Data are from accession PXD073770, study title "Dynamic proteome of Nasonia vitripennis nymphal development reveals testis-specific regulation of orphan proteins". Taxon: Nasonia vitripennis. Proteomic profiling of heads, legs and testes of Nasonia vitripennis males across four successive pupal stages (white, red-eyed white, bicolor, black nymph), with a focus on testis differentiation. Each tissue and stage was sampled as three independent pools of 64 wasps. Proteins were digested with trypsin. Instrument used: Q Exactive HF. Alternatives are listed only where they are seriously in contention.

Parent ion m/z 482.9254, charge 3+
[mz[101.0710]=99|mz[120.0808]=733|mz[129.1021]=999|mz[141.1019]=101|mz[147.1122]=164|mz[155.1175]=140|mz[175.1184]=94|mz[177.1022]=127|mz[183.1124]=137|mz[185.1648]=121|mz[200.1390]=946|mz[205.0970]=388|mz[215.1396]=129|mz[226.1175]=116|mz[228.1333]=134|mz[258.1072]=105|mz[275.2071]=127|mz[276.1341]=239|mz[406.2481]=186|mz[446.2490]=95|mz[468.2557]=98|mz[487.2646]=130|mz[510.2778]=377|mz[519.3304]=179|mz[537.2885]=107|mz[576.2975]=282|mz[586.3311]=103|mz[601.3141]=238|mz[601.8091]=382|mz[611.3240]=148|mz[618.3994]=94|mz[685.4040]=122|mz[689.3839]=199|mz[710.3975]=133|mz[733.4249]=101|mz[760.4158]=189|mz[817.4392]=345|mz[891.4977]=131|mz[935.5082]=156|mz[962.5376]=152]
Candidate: NIQEAGTDVIMKK
Confidence: high, 99%
Formula: C61H107N17O21S; Theoretical neutral mass: 1445.7548 Da; Bonds covered: 9 of 12; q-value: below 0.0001; Taxon: Nasonia vitripennis; Residues whose order the peaks leave open: N1-I2, Q3-E4, G6-T7
Explained peaks: y1-H2O at 129.1021; a2 at 200.1390; y11-NH3++ at 601.8091; y7-NH3 at 817.4392; y11-H2O++ at 601.3141; y3 at 406.2481; y4 at 519.3304; y1 at 147.1122; y9 at 962.5376; b2 at 228.1333; y8 at 891.4977; y2 at 275.2071; y10-H2O++ at 537.2885; internal-EAG at 258.1072; y6 at 733.4249; immonium Q at 101.0710; y8++ at 446.2490; y5 at 618.3994